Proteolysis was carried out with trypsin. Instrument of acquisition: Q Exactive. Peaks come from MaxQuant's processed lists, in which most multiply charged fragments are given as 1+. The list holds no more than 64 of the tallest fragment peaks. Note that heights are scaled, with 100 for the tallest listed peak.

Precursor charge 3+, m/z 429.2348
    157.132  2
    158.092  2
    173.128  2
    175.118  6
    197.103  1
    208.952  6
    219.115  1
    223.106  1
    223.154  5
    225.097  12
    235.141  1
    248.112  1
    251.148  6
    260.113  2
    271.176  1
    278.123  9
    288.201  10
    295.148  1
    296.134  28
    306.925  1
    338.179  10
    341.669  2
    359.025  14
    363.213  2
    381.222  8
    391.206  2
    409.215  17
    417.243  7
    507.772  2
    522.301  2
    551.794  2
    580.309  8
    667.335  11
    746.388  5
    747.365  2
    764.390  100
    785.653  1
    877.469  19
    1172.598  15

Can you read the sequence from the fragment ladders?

The precursor's neutral mass is 1284.683 Da, given m/z 429.2348 and charge 3+.

For the y series, read from the C-terminus and start from water plus a proton (19.018):
y1 175.118: +156.100 = R
y2 288.201: +113.083 = L/I
y3 417.243: +129.042 = E
y4 580.309: +163.066 = Y
y5 667.335: +87.026 = S
y6 764.390: +97.055 = P
y7 877.469: +113.079 = L/I
y? 1172.598: +295.129 = a stretch of undetermined residues
The gap from the last y ion to the whole peptide (MH+) is 113.09, which corresponds to L/I

The b series is read from the N-terminus and starts from a proton (1.007):
b? 409.215: +408.208 = a stretch of undetermined residues
b? 522.301: +113.086 = L/I

The steps fix L[295.129]LPSYELR, where a mass stands for residues that they leave open. Read L as L or I.

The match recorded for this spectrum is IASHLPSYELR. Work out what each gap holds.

Gap 295.129 -> ASH (295.128)
Its calculated mass is 1284.683 Da, and the precursor gives 1284.683.

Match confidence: secure
Peak annotations:
  175.118 y1+
  288.201 y2+
  417.243 y3+
  580.309 y4+
  667.335 y5+
  764.390 y6+
  877.469 y7+
  507.772 y8++
  1172.598 y10+
  409.215 b4+
  522.301 b5+
  158.092 y1-NH3+
  271.176 y2-NH3+
  746.388 y6-H2O+
  747.365 y6-NH3+
  391.206 b4-H2O+
  157.132 a2+
  381.222 a4+
  197.103 int(SH-CO)
  223.154 int(HL-CO)
  225.097 int(SH)
  251.148 int(HL)
  278.123 int(ASH-H2O)
  296.134 int(ASH)
  338.179 int(SHL)